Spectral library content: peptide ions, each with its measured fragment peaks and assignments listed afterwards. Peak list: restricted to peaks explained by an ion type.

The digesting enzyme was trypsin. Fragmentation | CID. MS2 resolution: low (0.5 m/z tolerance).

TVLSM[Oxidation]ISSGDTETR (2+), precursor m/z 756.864
852.40:100 (y8+)
656.92:74 (y12++)
965.47:37 (y9+)
678.29:29 (y6+)
1199.57:27 (y11+)
643.32:26 (b6-H2O+)
765.35:24 (y7+)
853.40:23 (y8+ M+1)
661.35:21 (b6+)
647.94:18 (y12-H2O++)
747.68:15 (precursor-H2O++)
506.29:15 (y4+)
730.30:14 (b7-H2O+)
530.29:13 (b5-H2O+)
966.53:13 (y9+ M+1)
1112.58:12 (y10+)
1200.63:11 (y11+ M+1)
1007.56:11 (b10+)
1312.60:10 (y12+)
600.46:9 (y11++)
621.34:9 (y5+)
835.44:9 (b8+)
817.44:8 (b8-H2O+)
556.90:8 (y10++)
276.14:7 (y2+)
834.43:7 (y8-H2O+)
1313.63:7 (y12+ M+1)
548.34:6 (b5+)
1219.63:6 (b12-H2O+)
314.12:6 (b3+)
633.52:5 (a6+)
405.23:5 (y3+)
731.47:5 (b7-H2O+ M+1)
531.38:5 (b5-H2O+ M+1)
679.34:4 (y6+ M+1)
766.42:4 (y7+ M+1)
1113.58:4 (y10+ M+1)
1237.64:4 (b12+)
1108.62:4 (b11+)
622.31:3 (y5+ M+1)
Assignment confidence: 0.99

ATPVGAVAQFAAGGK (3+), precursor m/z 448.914
586.97:100 (y13++)
550.32:19 (y6+)
424.91:14 (y9++)
403.20:12 (y5+)
389.19:11 (b9-H2O++)
339.71:9 (y7++)
678.55:9 (y7+)
375.34:8 (y8++)
497.31:8 (b6+)
173.14:6 (b2+)
596.39:5 (b7+)
332.24:4 (y4+)
Assignment confidence: 0.99